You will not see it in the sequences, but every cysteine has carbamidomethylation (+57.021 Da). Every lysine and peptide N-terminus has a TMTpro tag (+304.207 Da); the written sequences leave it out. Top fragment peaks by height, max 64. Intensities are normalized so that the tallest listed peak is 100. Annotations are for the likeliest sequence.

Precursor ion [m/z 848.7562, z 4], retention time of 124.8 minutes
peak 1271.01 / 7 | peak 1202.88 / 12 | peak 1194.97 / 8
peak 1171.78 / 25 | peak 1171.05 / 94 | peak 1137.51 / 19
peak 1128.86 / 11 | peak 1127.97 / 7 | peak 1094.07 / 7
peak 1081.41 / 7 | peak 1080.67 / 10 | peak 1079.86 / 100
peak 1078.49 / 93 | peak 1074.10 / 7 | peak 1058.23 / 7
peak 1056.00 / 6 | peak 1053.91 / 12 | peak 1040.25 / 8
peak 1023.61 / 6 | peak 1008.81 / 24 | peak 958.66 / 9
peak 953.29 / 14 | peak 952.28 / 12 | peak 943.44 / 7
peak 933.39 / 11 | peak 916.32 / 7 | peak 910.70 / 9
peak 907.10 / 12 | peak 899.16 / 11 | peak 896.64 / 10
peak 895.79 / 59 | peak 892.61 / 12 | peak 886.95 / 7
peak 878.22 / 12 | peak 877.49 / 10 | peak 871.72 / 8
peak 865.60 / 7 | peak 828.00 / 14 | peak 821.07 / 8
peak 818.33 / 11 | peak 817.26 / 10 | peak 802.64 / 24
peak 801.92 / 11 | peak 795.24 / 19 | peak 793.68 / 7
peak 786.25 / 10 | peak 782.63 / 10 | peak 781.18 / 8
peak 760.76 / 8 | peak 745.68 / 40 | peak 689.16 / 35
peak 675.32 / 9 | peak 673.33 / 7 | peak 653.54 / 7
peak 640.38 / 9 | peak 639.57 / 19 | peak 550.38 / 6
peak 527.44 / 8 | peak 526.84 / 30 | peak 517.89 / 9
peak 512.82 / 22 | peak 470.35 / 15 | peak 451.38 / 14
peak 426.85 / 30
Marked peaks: b2^2+ at 426.85; b3^2+ at 470.35; b4^2+ at 526.84; b6^2+ at 639.57; y8^2+ at 653.54; b7^2+ at 689.16; b8^2+ at 745.68; y10^2+ at 782.63; b9^2+ at 801.92; y12^2+ at 895.79; y13^2+ at 952.28; y14^2+ at 1008.81; y15^2+ at 1058.23; y17^2+ at 1171.05; y19^2+ at 1271.01
Putative peptide: KDSIPQVLLPEEEKLIIEETR
How sure: confident
Modified residues: only the fixed ones
Calculated mass: 3390.9796 Da
Error: +4.8 ppm
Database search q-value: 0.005
Organism: Homo sapiens
Neutral mass: 3390.996 Da
Order not fixed by the main ion series: K1-D2, P5-Q6, P10-E11, K14-R21

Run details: Species: Homo sapiens. Conditions of this sample: strain: Ramos; material: cells. Digestion was done with trypsin. Method used for fragmentation: CID. Fragment tolerance: 0.5 m/z.